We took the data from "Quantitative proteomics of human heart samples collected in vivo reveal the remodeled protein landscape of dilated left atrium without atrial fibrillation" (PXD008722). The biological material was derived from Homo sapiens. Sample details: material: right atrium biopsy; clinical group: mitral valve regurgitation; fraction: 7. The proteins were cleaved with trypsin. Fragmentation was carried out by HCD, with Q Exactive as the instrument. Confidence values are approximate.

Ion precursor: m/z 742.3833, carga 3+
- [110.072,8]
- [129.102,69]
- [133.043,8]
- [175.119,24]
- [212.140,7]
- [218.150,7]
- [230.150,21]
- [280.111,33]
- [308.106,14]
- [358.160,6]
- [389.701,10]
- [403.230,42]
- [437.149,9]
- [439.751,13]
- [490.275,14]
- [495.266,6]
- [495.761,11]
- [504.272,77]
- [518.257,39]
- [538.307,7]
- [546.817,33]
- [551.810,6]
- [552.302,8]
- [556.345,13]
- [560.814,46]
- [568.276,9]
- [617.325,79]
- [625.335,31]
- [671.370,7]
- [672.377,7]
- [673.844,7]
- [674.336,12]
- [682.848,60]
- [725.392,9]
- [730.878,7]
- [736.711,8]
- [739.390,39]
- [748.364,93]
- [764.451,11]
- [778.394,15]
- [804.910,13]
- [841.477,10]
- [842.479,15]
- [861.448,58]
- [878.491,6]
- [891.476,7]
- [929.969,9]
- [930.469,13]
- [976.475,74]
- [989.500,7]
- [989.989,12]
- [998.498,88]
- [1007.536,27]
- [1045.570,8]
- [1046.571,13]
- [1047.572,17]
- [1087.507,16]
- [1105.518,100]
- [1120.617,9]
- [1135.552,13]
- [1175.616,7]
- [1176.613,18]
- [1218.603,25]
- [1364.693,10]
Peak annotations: 110.07 (H immonium) | 175.12 (y1) | 212.14 (b2-H2O) | 230.15 (b2) | 358.16 (int(IED)) | 403.23 (y3) | 439.75 (b7^2) | 495.27 (b8-H2O^2) | 495.76 (b8-NH3^2) | 504.27 (b8^2) | 518.26 (y4) | 551.81 (b9-H2O^2) | 552.30 (b9-NH3^2) | 560.81 (b9^2) | 617.33 (y5) | 625.34 (b10^2) | 673.84 (b11-H2O^2) | 682.85 (b11^2) | 730.88 (b12-NH3^2) | 736.71 (parent-NH3^3) | 739.39 (b12^2) | 748.36 (y6) | 764.45 (b6) | 804.91 (b13^2) | 861.45 (y7) | 878.49 (b7) | 929.97 (y15^2) | 930.47 (y15^2 13C) | 976.48 (y8) | 989.50 (y16-H2O^2) | 989.99 (y16-NH3^2) | 998.50 (y16^2) | 1007.54 (b8) | 1087.51 (y9-H2O) | 1105.52 (y9) | 1120.62 (b9) | 1218.60 (y10) | 1364.69 (b11)
Candidates:
  TKHRLQNEIEDLMVDVER (confidence 99%)
Molecular formula: C93H157N29O32S | Theoretical neutral mass: 2224.1270 Da | Error: +0.5 ppm | Intensity explained: 75% | Cleavages seen: 13 of 17 | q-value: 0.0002 | Order taken from the database: T1-K2, R4-Q6, V16-E17
Looks chimeric with: C[Carbamidomethyl]FEGFGIDGPAIAK [z=2] - 218.15 (y2) | 308.11 (b2) | 437.15 (b3) | 556.35 (y6) | 671.37 (y7) | 841.48 (y9) | 1045.57 (y11)